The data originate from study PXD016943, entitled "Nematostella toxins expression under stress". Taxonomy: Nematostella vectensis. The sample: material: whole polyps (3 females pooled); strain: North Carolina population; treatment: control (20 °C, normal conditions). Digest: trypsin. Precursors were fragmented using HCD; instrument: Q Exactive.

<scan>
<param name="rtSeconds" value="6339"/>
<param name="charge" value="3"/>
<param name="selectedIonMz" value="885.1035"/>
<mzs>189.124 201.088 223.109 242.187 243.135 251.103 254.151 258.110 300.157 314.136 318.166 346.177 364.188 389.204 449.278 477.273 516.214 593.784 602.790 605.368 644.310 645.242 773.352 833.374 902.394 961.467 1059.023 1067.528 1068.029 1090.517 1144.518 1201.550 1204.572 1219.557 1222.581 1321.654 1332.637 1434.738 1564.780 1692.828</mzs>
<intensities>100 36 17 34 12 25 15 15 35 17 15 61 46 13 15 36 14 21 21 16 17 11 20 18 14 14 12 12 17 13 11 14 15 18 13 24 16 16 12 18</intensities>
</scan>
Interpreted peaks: y(2)+ = 189.124; y(3)+ = 318.166; y(4)+ = 389.204; y(8)+ = 833.374; y(9)+ = 961.467; y(10)+ = 1090.517; y(11)+ = 1219.557; y(12)+ = 1332.637; b(2)+ = 251.103; b(3)+ = 364.188; b(4)+ = 477.273; b(5)+ = 605.368; b(11)+ = 1222.581; b(12)+ = 1321.654; b(13)+ = 1434.738; b(15)+ = 1692.828; b(19)++ = 1067.528; y(3)-H2O+ = 300.157; y(11)-H2O+ = 1201.550; b(3)-H2O+ = 346.177; b(11)-H2O+ = 1204.572; b(11)-H2O++ = 602.790; b(19)-NH3++ = 1059.023; a(2)+ = 223.109; a(4)+ = 449.278; AE internal = 201.088; LK internal = 242.187; LE internal = 243.135; AEG internal = 258.110; PDT internal = 314.136; PDTMA internal = 516.214; b(19)++ M+1 = 1068.029
Interpretation: YSILKPDC(+57.02)GTSVLEEKPDTMAEGL, very strong
Modifications: carbamidomethylation on C8
Calculated monoisotopic mass: 2652.2663 Da
Share of listed intensity explained: 86%
Backbone bonds with an ion: 14 of 23
Observed mass: 2652.289 Da